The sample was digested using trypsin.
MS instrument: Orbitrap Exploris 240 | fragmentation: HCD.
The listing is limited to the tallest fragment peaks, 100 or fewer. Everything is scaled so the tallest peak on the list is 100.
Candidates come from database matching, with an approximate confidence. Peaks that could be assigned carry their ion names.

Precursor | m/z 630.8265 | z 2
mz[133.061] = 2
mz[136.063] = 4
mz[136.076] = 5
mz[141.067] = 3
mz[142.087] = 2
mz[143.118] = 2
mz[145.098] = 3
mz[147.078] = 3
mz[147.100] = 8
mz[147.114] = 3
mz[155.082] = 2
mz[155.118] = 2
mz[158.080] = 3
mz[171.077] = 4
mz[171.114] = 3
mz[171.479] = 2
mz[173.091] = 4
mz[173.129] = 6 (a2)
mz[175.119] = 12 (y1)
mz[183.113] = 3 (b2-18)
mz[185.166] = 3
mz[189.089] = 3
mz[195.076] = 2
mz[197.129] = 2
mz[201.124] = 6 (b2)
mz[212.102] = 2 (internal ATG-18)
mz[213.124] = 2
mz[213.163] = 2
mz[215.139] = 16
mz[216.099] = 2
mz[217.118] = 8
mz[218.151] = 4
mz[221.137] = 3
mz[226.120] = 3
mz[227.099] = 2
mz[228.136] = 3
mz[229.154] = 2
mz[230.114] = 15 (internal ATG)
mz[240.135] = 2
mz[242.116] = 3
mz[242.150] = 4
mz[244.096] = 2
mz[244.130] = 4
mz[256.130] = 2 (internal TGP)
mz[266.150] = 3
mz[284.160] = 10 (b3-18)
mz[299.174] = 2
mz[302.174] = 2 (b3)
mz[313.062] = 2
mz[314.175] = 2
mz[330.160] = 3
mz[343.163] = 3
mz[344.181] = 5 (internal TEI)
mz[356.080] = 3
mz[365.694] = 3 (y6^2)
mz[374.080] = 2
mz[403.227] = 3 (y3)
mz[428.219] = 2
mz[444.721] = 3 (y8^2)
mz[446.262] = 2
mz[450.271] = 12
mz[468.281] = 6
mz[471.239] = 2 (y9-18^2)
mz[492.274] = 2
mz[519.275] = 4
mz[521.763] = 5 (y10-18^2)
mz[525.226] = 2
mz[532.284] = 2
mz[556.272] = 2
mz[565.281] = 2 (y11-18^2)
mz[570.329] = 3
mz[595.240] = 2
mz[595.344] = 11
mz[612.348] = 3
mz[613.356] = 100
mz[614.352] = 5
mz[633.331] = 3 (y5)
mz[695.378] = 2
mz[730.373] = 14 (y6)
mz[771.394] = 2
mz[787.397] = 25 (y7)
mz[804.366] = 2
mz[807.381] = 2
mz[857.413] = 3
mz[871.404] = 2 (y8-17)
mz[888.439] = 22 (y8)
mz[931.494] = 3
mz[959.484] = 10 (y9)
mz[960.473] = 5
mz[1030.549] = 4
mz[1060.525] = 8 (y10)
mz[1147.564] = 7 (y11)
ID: ISTATGPTEIDR, 99%
Formula: C52H89N15O21; Calculated mass: 1259.6357 Da; Mass error: +2.1 ppm; Cleavages seen: 9 of 11; Precursor neutral mass: 1259.638 Da; Stretches of unproven order: T8-E9, I10-D11